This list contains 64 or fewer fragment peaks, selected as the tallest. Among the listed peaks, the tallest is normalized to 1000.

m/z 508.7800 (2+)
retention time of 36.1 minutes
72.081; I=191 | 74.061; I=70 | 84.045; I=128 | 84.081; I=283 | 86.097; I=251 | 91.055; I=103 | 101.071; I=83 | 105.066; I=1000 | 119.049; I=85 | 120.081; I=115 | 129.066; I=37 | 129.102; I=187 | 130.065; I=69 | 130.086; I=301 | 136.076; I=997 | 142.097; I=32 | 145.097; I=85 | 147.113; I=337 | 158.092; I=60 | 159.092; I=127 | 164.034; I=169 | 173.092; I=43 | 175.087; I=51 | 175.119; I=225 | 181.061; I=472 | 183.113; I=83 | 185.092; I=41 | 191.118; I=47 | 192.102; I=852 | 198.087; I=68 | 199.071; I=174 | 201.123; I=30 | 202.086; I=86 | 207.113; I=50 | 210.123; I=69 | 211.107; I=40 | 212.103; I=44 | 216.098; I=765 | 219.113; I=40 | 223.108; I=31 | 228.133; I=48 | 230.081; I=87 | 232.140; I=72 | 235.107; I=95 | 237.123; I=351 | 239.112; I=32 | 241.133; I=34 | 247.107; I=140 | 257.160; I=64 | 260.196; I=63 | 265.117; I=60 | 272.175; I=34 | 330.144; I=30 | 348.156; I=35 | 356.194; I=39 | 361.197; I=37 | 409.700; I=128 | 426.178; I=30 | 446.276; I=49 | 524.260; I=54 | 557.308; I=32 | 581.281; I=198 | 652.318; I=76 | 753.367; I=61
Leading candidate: SQVQQWIK
Confidence: 95%
Elemental formula: C46H73N13O13 | Mass error: +0.4 ppm | Backbone bonds with an ion: 4 of 7 | Protein match: Pseudouridine synthase (BG04_1177, A0A0B6AFP0) | Location: 31-38 | Species: Priestia megaterium | Precursor neutral mass: 1015.545 Da | Residues whose order the peaks leave open: S1-Q2, V3-Q5
Peak identities:
216.098 b2
147.113 y1
130.086 y1-NH3
84.081 imm K-NH3
86.097 imm L/I
72.081 imm V
129.102 y1-H2O
199.071 b2-NH3
84.045 imm Q-NH3
159.092 imm W
101.071 imm Q
198.087 b2-H2O
260.196 y2
446.276 y3
356.194 internal-QVQ
557.308 y4-NH3
Further peaks fit a co-eluting peptide: YTTAGYWR [z=2] - y1 175.119, b2 265.117, y2 361.197, y3 524.260, y4 581.281, y5 652.318, y6 753.367

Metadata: Sample organism: Priestia megaterium NBRC 15308 = ATCC 14581. Proteomic analysis of Priestia megaterium cells on a Q Exactive mass spectrometer. Conditions of this sample: strain: NBRC 15308 (ATCC 14581). Protein digestion was performed with trypsin. Instrument = Q Exactive.